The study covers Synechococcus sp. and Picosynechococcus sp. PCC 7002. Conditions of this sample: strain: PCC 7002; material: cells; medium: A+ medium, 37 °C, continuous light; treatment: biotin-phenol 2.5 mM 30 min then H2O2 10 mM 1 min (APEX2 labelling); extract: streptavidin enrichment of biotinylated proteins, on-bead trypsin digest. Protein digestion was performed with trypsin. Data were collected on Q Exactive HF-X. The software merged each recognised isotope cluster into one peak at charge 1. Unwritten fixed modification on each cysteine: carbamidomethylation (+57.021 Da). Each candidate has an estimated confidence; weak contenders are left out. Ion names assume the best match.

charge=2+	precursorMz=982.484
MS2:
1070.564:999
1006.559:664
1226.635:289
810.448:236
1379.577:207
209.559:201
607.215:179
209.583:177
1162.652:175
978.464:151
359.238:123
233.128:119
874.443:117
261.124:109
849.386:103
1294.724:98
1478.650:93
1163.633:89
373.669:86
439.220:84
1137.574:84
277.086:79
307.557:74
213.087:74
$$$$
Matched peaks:
y3+: 359.238
y8+: 874.443
y10+: 1070.564
y12+: 1226.635
b2+: 277.086
y8-CH4SO+: 810.448
y10-CH4SO+: 1006.559
y12-CH4SO+: 1162.652
b2-CH4SO+: 213.087
b5-H2O+: 607.215
Candidates, best first:
1) EM(+15.99)YNALGVPVPGM(+15.99)VDAIR: fairly confident, 90%
Modifications: oxidation on M2 and oxidation on M13; Molecular formula: C85H138N22O27S2; Calculated monoisotopic mass: 1962.9543 Da; Bonds covered: 5 of 17; From protein: Allophycocyanin subunit alpha-B (apcD, O68966); Order not shown by the fragments: E1-M2, Y3-L6, G7-V8, P9-V10, P11-D15, A16-R18